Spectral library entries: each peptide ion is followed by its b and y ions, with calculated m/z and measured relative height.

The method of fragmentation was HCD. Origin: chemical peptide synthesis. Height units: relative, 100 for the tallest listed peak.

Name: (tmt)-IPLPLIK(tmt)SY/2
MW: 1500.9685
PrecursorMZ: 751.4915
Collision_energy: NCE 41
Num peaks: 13
343.254 100 b1
440.307 15 b2
475.300 5 y6^2
553.391 19 b3
617.439 3 b7^2
626.371 48 y3
739.455 32 y4
763.528 6 b5
852.539 9 y5
876.612 3 b6
949.592 76 y6
1062.676 7 y7
1159.729 40 y8

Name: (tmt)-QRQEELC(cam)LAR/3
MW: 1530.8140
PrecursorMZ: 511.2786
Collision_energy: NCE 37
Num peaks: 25
175.119 84 y1
246.156 14 y2
257.669 26 b2^2
260.139 4 y4^2
316.681 2 y5^2
321.698 4 b3^2
358.229 13 b1
359.240 23 y3
386.219 19 b4^2
450.740 43 b5^2
507.283 42 b6^2
514.330 14 b2
519.271 59 y4
587.298 100 b7^2
587.803 64 y9^2
632.355 50 y5
643.840 37 b8^2
679.358 32 b9^2
761.397 29 y6
890.440 16 y7
900.474 4 b5
1013.558 3 b6
1018.499 12 y8
1173.588 6 b7
1174.600 3 y9

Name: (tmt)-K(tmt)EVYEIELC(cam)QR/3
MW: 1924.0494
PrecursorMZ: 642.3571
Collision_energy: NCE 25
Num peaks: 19
175.119 14 y1
294.218 10 b1^2
358.739 56 b2^2
408.273 69 b3^2
463.208 10 y3
489.805 34 b4^2
554.326 65 b5^2
576.292 35 y4
610.868 42 b6^2
675.389 100 b7^2
705.335 25 y5
731.932 38 b8^2
811.947 22 b9^2
818.419 27 y6
875.976 19 b10^2
947.461 15 y7
1110.525 40 y8
1209.593 16 y9
1338.636 5 y10

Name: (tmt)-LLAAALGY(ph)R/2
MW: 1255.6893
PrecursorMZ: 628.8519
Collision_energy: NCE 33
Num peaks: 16
175.119 46 y1
343.254 100 b1
418.149 4 y2
456.338 57 b2
475.170 24 y3
527.375 46 b3
588.254 25 y4
598.413 38 b4
659.291 29 y5
669.450 57 b5
730.328 41 y6
782.534 31 b6
801.365 60 y7
839.555 21 b7
914.450 66 y8
1082.585 15 b8

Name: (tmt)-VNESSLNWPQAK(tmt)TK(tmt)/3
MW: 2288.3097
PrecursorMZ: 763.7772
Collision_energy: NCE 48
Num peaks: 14
329.239 91 b1
376.276 66 y1
443.282 74 b2
477.323 39 y2
565.869 14 y6^2
572.324 85 b3
659.356 74 b4
746.388 100 b5
834.581 11 y3
859.472 24 b6
905.618 9 y4
973.515 38 b7
1130.730 10 y6
1159.594 4 b8